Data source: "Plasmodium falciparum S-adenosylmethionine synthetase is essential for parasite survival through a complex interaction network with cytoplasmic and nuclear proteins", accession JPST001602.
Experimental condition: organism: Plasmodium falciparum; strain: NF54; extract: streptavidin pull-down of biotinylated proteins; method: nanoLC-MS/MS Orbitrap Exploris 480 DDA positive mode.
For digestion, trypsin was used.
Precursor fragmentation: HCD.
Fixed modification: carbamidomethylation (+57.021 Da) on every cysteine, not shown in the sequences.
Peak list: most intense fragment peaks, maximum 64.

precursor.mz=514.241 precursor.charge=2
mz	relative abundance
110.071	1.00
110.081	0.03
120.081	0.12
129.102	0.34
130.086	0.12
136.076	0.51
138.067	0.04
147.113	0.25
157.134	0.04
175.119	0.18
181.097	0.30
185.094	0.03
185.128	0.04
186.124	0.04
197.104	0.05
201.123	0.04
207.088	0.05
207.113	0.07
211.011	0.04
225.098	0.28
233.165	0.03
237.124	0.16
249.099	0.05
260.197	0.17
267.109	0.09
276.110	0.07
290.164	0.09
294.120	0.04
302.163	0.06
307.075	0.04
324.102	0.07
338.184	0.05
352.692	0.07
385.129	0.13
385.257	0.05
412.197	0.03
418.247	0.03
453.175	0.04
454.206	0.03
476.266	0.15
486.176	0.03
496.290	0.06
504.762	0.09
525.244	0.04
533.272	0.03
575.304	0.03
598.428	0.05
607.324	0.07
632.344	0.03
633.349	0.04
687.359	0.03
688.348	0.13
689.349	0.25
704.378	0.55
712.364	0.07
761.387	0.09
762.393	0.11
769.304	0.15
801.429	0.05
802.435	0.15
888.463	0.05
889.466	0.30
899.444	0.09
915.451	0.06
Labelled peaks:
- y1 +R, 175.119
- y5, 607.324
- y6 +P, 704.378
- y6^2+, 352.692
- b2 +YC, 324.102
- Y immonium, 136.076
Ranked matches:
- YCPSITMR [90%]
Modified residues: only the fixed ones | Calculated monoisotopic mass: 1026.4627 Da | Matched intensity: 19% | Bonds covered: 3 of 7 | Measured neutral mass: 1026.467 Da
Looks chimeric with: HSLPDGLMR/2 at m/z 513.27, with b2 225.098, b3 338.184, y4 476.266, y6 688.348, y7 801.429, y8 888.463